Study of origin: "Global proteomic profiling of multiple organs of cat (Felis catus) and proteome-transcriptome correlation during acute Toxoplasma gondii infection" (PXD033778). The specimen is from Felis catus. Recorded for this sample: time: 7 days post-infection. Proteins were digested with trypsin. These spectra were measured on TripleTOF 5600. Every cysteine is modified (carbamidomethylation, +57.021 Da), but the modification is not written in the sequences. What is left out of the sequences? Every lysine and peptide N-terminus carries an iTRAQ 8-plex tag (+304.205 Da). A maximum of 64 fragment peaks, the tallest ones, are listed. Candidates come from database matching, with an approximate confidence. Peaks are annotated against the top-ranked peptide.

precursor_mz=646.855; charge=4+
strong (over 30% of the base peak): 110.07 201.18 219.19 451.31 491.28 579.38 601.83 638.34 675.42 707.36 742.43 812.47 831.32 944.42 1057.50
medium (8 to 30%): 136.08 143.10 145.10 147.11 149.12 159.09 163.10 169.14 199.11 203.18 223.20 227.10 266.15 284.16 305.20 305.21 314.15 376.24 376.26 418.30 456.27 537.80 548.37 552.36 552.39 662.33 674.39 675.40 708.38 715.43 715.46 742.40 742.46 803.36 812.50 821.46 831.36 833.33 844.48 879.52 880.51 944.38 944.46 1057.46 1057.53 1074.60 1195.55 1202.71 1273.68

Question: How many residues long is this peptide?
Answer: 18 amino acid residues.

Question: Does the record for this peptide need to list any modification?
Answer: No, there is none to report.

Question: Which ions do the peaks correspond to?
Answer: 451.31 -> y1; 552.36 -> y2; 715.43 -> y3; 844.48 -> y4; 418.30 -> b1; 675.42 -> b3; 812.47 -> b4; 456.27 -> b5++; 1074.60 -> b6; 537.80 -> b6++; 601.83 -> b8++; 1273.68 -> b9; 110.07 -> H immonium; 136.08 -> Y immonium; 159.09 -> W immonium; 305.21 -> intact tag

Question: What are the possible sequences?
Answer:
#1 LWAHVYAGAPVSSPEYTK | 99%

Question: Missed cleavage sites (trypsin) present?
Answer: No site was missed.